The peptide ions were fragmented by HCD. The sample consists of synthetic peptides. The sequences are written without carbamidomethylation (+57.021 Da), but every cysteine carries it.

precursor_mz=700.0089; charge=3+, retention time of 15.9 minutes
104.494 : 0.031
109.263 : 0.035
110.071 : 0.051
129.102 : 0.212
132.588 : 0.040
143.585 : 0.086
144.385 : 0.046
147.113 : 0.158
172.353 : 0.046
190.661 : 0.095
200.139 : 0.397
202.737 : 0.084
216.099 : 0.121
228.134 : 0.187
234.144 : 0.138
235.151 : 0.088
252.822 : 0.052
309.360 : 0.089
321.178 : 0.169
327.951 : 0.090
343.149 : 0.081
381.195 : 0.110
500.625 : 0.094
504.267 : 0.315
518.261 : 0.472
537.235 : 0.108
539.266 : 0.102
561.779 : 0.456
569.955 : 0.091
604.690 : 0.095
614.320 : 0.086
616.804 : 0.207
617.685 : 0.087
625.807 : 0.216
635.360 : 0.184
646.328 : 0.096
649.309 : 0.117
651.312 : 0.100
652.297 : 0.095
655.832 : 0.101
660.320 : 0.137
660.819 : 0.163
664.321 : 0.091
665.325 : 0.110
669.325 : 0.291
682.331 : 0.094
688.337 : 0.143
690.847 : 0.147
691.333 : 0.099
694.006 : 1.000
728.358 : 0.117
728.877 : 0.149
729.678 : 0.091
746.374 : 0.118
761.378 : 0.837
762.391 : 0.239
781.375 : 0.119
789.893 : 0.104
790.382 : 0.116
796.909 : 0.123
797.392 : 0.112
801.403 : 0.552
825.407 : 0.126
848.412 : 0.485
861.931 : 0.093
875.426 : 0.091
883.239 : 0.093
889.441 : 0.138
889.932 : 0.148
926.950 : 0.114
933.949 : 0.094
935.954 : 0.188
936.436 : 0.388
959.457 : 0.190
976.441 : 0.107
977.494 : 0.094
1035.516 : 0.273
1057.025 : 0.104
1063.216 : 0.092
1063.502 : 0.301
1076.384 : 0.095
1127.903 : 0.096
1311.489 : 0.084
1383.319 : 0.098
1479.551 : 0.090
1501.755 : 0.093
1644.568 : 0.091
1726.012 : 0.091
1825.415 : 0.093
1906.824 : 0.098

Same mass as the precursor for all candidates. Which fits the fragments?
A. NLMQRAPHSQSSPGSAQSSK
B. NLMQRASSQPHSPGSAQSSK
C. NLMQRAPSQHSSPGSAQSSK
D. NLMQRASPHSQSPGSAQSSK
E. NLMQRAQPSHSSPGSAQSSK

Candidate D, NLMQRASPHSQSPGSAQSSK. Matched b and y ions stand at 19 for A, 18 for B, 16 for C, 22 for D and 16 for E.

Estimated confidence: confident, 99%
Annotation:
m/z 147.113: y1 +K
m/z 234.144: y2 +S
m/z 321.178: y3 +S
m/z 664.321: y7
m/z 761.378: y8 +P
m/z 381.195: y8 2+
m/z 848.412: y9 +S
m/z 1063.502: y11 +SQ
m/z 649.309: y13 2+ +PH
m/z 728.358: y15 2+ +AS
m/z 935.954: y18 2+ +MQR
m/z 228.134: b2 +NL
m/z 801.403: b7
m/z 1035.516: b9 +PH
m/z 518.261: b9 2+
m/z 561.779: b10 2+ +S
m/z 625.807: b11 2+ +Q
m/z 669.325: b12 2+ +S
m/z 746.374: b14 2+ +PG
m/z 825.407: b16 2+ +SA
m/z 889.441: b17 2+ +Q
m/z 976.441: b19 2+ +SS
m/z 129.102: y1-H2O
m/z 959.457: y10-NH3
m/z 797.392: y16-H2O 2+
m/z 926.950: y18-H2O 2+
m/z 616.804: b11-H2O 2+
m/z 660.320: b12-H2O 2+
m/z 660.819: b12-NH3 2+
m/z 781.375: b15-NH3 2+
m/z 200.139: a2
m/z 694.006: p-H2O 3+
m/z 216.099: internal SQ
m/z 110.071: Imm-H